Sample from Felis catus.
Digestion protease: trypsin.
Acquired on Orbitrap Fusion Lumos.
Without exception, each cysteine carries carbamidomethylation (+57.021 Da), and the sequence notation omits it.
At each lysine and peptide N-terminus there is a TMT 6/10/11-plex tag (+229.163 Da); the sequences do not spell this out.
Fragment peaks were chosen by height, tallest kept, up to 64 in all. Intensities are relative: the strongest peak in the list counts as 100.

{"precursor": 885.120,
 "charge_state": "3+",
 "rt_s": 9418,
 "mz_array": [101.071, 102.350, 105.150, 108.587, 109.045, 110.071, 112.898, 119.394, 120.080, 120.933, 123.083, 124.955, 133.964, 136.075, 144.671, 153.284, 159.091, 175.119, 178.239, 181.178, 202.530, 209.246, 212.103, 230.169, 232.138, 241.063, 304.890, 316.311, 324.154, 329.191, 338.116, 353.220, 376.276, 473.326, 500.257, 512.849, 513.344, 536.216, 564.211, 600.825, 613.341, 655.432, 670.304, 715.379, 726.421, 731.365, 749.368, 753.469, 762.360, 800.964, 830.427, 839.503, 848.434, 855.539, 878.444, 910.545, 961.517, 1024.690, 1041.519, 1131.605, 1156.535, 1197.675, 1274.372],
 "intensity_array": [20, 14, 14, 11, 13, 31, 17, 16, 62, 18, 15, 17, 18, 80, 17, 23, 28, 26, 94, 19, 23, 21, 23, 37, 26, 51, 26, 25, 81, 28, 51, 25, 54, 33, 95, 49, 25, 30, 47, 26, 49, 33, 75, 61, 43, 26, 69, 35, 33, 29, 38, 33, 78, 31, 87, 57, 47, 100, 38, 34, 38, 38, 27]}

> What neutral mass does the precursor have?
The expression (m/z − 1.00728) × 3 evaluates to 2652.338 Da.

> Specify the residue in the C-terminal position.
Arginine (R)

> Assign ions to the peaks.
y1 175.119, y2 232.138, y3 329.191, y5 500.257, y6 613.341, y7 726.421, y8 839.503, y9 910.545, y11 1197.675, b4 715.379, b5 878.444, b6 1041.519, b7 1156.535, imm. Q 101.071, imm. Y 136.075, imm. W 159.091, intact tag 230.169

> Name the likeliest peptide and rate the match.
QEEVYYDNSVWTALLLGNPGR [0.99]
Likely co-fragmented peptide: TASEMVLADDNFSTIVAAVEEGR/3 at m/z 885.44, with y7 731.365, b5 749.368, b6 848.434, b7 961.517, y11 1131.605